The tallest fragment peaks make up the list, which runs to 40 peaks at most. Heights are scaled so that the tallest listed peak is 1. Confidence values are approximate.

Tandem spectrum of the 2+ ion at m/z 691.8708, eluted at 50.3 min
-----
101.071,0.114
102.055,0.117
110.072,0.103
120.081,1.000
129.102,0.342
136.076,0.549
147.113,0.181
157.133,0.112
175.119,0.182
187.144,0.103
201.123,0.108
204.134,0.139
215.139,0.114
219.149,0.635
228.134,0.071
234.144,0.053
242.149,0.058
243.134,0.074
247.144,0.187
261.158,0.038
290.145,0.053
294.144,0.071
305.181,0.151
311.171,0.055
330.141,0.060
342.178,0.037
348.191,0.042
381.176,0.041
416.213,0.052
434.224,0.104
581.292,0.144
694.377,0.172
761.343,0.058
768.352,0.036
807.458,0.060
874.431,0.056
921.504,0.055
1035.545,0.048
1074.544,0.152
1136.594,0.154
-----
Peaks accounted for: 147.113: y1, 204.134: y2, 305.181: y3, 434.224: y4, 581.292: y5, 694.377: y6, 807.458: y7, 921.504: y8, 1035.545: y9, 1136.594: y10, 247.144: b2, 348.191: b3, 129.102: y1-H2O, 416.213: y4-H2O, 219.149: a2, 201.123: VT internal, 228.134: NI internal, 261.158: LF internal, 330.141: TNN internal, 342.178: NNI internal, 102.055: immonium E, 120.081: immonium F
Candidates, best first:
* FVTNNILFETGK (very strong, 99%)
Error: +2.1 ppm; Bonds covered: 10 of 11; Precursor neutral mass: 1381.727 Da; Residues the ladder does not order: F1-V2

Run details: Digested with trypsin. Measurements were performed with Q Exactive HF as the instrument.